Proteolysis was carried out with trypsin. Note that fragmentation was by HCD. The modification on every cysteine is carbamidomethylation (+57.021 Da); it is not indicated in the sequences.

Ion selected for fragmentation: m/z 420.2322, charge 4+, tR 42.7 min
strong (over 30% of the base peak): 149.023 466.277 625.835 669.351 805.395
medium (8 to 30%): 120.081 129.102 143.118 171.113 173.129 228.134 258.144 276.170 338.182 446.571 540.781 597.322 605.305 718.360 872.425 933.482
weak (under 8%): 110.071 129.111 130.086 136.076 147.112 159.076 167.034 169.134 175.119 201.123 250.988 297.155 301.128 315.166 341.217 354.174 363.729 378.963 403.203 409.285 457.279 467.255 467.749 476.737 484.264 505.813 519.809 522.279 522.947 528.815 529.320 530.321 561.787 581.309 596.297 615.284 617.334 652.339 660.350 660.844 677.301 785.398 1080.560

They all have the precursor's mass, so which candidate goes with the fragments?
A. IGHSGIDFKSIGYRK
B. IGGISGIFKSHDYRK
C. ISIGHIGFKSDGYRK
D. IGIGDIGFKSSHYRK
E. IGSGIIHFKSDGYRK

(B)
Matched b and y ion counts: 4 for A, 18 for B, 4 for C, 7 for D and 7 for E.

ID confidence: confident
Explained peaks: y1+ at 147.112 | y3+ at 466.277 | y4+ at 581.309 | y5+ at 718.360 | y6+ at 805.395 | y6++ at 403.203 | y7+ at 933.482 | y8+ at 1080.560 | y8++ at 540.781 | y9++ at 597.322 | y10++ at 625.835 | y11++ at 669.351 | y11+++ at 446.571 | y12+++ at 484.264 | y14+++ at 522.279 | b2+ at 171.113 | b3+ at 228.134 | b4+ at 341.217 | y1-H2O+ at 129.102 | y1-NH3+ at 130.086 | y11-H2O++ at 660.350 | y11-NH3++ at 660.844 | a2+ at 143.118 | int IS-CO at 173.129 | int IS at 201.123 | int GIS at 258.144 | int FK at 276.170 | int GGIS at 315.166 | imm(H) at 110.071 | imm(F) at 120.081 | imm(Y) at 136.076